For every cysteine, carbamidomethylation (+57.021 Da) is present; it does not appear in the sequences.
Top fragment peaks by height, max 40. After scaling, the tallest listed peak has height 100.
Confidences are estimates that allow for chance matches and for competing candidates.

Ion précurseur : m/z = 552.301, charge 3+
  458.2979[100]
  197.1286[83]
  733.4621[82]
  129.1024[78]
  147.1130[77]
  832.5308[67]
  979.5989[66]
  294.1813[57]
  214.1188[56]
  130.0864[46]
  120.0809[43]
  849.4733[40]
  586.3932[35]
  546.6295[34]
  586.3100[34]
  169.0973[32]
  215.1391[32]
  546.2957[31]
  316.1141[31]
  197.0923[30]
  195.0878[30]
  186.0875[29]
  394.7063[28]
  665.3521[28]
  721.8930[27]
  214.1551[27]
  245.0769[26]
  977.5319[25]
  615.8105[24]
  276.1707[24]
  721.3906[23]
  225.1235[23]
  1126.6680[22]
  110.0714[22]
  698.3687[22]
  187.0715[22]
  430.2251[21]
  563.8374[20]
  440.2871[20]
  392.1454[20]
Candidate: VNADEFFVFKPTLK
Posterior probability: 99%
Cleavages seen: 8 of 13 | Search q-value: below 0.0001 | Protein match: Phosphoenolpyruvate synthase (ppsA, A0AA86ALG4) | Position in protein: 232-245 | Species: Sulfurospirillum multivorans | Residues the ladder does not order: V1-N2, A3-E5, P11-L13
What each peak is: y1 = 147.11, y4 = 458.30, y5 = 586.39, y6 = 733.46, y7 = 832.53, y8 = 979.60, y9 = 1126.67, y9++ = 563.84, y12++ = 721.39, b2 = 214.12, y1-H2O = 129.10, y1-NH3 = 130.09, y4-H2O = 440.29, b2-NH3 = 197.09, p-H2O+++ = 546.30, p-NH3+++ = 546.63, int NA = 186.09, int AD = 187.07, int TL-H2O = 197.13, int TL = 215.14, int DE = 245.08, int FK = 276.17, int ADE = 316.11, int DEF = 392.15, imm(F) = 120.08, y12++ isotope = 721.89

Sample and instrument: The study covers Sulfurospirillum multivorans and Sulfurospirillum cavolei NBRC 109482. Recorded for this sample: material: cells; extract: crude extract, short SDS gel cleanup. Enzyme used for proteolysis: trypsin. Spectra were acquired by HCD fragmentation; the instrument was Orbitrap Fusion.